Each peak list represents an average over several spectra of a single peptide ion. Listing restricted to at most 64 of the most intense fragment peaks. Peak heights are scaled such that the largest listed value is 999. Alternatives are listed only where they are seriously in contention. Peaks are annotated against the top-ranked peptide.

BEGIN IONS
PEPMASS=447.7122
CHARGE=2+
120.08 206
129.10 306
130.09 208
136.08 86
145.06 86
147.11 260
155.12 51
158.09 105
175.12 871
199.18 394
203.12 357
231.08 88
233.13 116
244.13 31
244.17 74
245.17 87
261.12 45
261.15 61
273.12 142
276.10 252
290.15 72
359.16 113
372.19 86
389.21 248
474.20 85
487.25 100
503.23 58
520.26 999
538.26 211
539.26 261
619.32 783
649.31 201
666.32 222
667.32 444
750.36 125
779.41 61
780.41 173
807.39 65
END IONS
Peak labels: {"175.12": "y1 +R", "290.15": "y2 +D", "389.21": "y3 +V", "520.26": "y4 +M", "619.32": "y5 +V", "750.36": "y6 +M", "807.39": "y7 +G", "145.06": "b2 +SG", "276.10": "b3 +M", "158.09": "y1-NH3", "273.12": "y2-NH3", "372.19": "y3-NH3", "503.23": "y4-NH3"}
Suggested sequence: SGMVMVDR - 0.99
Protein match: Cysteine--tRNA ligase (cysS, P21888) | Taxon: Escherichia coli

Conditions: Organism: Escherichia coli. Fragmentation method: HCD.